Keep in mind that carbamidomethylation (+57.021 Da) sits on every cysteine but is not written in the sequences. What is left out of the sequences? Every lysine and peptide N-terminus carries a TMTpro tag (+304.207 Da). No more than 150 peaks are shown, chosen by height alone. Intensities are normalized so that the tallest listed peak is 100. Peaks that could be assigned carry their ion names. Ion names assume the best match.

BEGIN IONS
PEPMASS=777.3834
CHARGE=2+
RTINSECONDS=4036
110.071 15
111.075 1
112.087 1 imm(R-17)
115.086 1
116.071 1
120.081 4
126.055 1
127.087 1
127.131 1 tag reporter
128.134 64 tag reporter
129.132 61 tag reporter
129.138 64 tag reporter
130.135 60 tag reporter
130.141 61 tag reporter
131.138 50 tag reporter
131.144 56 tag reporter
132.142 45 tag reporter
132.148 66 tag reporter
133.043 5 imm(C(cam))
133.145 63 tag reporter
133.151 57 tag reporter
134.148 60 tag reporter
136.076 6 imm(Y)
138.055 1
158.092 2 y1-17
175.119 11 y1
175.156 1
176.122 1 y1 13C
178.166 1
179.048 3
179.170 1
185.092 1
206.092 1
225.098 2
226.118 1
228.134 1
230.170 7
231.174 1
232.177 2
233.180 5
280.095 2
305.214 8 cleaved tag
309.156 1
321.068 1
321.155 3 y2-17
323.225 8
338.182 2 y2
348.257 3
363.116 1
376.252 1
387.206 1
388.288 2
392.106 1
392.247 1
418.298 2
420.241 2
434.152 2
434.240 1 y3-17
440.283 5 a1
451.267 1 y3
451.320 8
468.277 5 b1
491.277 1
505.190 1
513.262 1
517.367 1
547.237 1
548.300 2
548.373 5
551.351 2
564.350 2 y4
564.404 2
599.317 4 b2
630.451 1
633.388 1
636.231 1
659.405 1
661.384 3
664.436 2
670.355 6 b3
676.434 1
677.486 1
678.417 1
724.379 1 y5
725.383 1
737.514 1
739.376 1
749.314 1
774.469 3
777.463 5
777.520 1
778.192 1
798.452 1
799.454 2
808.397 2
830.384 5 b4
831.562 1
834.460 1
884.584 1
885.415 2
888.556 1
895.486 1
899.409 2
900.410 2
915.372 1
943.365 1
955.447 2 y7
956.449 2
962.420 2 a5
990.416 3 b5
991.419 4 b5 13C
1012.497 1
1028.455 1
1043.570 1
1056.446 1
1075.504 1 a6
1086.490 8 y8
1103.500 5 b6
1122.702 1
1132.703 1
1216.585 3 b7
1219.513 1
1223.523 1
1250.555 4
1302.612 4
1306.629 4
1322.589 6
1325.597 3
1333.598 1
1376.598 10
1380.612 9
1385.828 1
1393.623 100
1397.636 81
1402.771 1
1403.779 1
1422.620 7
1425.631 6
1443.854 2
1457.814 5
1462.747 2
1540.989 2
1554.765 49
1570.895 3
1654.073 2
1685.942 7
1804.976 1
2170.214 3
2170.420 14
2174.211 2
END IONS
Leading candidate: YMACCLLYR (confidence 0.90)
Mods: only the fixed ones; Theoretical neutral mass: 1552.7525 Da; Share of listed intensity explained: 62%; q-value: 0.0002; Residues whose order the peaks leave open: none

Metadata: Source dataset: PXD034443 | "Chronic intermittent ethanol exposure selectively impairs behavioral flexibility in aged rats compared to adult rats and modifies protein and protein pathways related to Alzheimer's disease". Sample: Rattus norvegicus. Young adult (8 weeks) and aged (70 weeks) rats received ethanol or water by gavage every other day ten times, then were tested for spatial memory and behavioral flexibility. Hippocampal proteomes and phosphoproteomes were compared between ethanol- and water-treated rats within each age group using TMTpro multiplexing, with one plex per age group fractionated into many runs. Sample conditions: material: hippocampus; time: aged (70 weeks old at start); tmt mix: ethanol gavage and water gavage rats; fraction: 21. Digestion of the proteins employed trypsin. Spectra were acquired on Q Exactive HF.